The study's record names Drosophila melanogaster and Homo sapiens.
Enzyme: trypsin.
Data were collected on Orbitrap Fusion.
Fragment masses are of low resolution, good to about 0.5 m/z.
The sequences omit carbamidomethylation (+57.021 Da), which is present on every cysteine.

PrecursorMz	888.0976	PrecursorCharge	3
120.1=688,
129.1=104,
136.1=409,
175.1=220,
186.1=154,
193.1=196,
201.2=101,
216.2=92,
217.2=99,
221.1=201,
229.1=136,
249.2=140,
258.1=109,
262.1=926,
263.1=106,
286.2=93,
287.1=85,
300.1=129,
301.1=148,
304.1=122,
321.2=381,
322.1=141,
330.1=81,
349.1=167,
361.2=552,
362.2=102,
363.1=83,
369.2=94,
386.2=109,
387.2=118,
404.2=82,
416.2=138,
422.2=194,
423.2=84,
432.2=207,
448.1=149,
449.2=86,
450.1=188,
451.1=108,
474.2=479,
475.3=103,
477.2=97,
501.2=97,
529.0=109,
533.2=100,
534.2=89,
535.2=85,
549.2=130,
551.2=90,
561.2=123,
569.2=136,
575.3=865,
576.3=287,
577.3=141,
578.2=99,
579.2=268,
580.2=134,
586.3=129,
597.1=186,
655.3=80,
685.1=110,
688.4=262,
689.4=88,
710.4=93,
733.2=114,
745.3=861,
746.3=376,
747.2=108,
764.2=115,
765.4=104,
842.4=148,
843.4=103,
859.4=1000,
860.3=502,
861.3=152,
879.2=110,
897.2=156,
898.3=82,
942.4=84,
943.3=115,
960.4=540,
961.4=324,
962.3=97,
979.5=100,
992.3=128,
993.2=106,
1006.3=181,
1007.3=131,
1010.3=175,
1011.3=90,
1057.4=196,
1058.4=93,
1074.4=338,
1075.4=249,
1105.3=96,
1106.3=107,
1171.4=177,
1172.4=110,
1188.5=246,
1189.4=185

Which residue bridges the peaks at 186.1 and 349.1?
It works out to 163.0, which fits tyrosine (Y) (residue mass 163.1).

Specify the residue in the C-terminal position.
Arginine, written R.

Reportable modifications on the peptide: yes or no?
No reportable modification.

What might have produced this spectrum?
1) GAGYTFGQDISETFNNTNGLTLVSR [firm, 99%]

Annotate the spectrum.
175.1 -> y_1 | 262.1 -> y_2 | 361.2 -> y_3 | 474.2 -> y_4 | 575.3 -> y_5 | 688.4 -> y_6 | 745.3 -> y_7 | 859.4 -> y_8 | 960.4 -> y_9 | 1074.4 -> y_10 | 1188.5 -> y_11 | 129.1 -> b_2 | 186.1 -> b_3 | 349.1 -> b_4 | 450.1 -> b_5 | 597.1 -> b_6 | 897.2 -> b_9 | 1010.3 -> b_10 | 432.2 -> b_5-H2O | 579.2 -> b_6-H2O | 120.1 -> F immonium | 136.1 -> Y immonium | 362.2 -> y_3 isotope | 475.3 -> y_4 isotope | 576.3 -> y_5 isotope | 580.2 -> b_6-H2O isotope | 689.4 -> y_6 isotope | 746.3 -> y_7 isotope | 860.3 -> y_8 isotope | 898.3 -> b_9 isotope | 961.4 -> y_9 isotope | 1011.3 -> b_10 isotope | 1075.4 -> y_10 isotope | 1189.4 -> y_11 isotope

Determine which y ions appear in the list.
y1, y2, y3, y4, y5, y6, y7, y8, y9, y10 and y11.

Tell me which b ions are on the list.
b2, b3, b4, b5, b6, b9 and b10.

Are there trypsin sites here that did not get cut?
Count: 0.

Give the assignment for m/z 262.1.
The peak at m/z 262.1 is assigned to y_2, which represents the last 2 residues (SR), charge 1+.